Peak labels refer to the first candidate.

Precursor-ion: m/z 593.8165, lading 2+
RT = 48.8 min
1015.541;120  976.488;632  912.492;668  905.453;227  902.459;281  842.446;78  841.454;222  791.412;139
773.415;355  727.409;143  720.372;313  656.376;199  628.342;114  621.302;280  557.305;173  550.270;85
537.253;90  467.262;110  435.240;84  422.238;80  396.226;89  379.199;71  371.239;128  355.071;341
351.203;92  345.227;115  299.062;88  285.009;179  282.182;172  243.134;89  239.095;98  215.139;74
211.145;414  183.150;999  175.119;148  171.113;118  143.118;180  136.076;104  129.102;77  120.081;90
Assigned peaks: 175.119 y1; 435.240 y3; 550.270 y4; 621.302 y5; 720.372 y6; 791.412 y7; 905.453 y8; 976.488 y9; 211.145 b2; 282.182 b3; 396.226 b4; 467.262 b5; 371.239 y3-CH4SO; 557.305 y5-CH4SO; 656.376 y6-CH4SO; 727.409 y7-CH4SO; 841.454 y8-CH4SO; 912.492 y9-CH4SO; 379.199 b4-NH3; 183.150 a2; 143.118 internal AV-CO; 171.113 internal AV
Putative peptide: PIANAVADM[Oxidation]LR, probability 0.99
Mods: oxidation on M9
Elemental formula: C50H87N15O16S
Precursor mass error: +0.7 ppm
Matched intensity: 69%
Bonds covered: 8 of 10
Neutral mass: 1185.618 Da

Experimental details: organism=Homo sapiens. Ions fragmented via HCD.